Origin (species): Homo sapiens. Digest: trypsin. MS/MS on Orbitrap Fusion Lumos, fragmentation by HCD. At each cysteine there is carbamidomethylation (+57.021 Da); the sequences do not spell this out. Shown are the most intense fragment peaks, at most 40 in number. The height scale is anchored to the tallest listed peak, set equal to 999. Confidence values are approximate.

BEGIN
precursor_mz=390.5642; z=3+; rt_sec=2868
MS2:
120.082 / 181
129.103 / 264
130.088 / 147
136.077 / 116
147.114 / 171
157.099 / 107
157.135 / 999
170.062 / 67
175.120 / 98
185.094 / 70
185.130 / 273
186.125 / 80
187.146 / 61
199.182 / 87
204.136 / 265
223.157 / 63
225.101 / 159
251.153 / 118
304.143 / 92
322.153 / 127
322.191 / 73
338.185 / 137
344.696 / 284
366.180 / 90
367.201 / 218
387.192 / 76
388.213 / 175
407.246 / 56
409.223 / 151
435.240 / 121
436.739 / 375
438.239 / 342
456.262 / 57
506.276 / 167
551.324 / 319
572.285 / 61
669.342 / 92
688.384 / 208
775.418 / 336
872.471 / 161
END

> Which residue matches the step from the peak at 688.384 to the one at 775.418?
A gap of 87.034 fits serine (S), residue mass 87.032.

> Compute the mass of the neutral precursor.
It comes to 1168.671 Da, via (m/z − 1.00728) × 3.

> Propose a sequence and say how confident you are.
AIIPSHLAYGK 99%

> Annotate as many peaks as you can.
157.135 is a2, 436.739 is y8^2, 438.239 is y4, 775.418 is y7, 551.324 is y5, 344.696 is y6^2, 185.130 is b2, 204.136 is y2, 129.103 is y1-H2O, 367.201 is y3, 688.384 is y6, 388.213 is y7^2, 147.114 is y1, 506.276 is internal PSHLA, 872.471 is y8, 225.101 is internal SH, 409.223 is internal SHLA, 130.088 is y1-NH3, 338.185 is internal SHL, 322.153 is internal PSH, 435.240 is internal IPSH, 251.153 is internal HL, 136.077 is imm Y, 157.099 is internal PS-CO, 304.143 is internal PSH-H2O, 669.342 is internal PSHLAY, 186.125 is y2-H2O, 322.191 is internal HLA, 185.094 is internal PS, 223.157 is internal HL-CO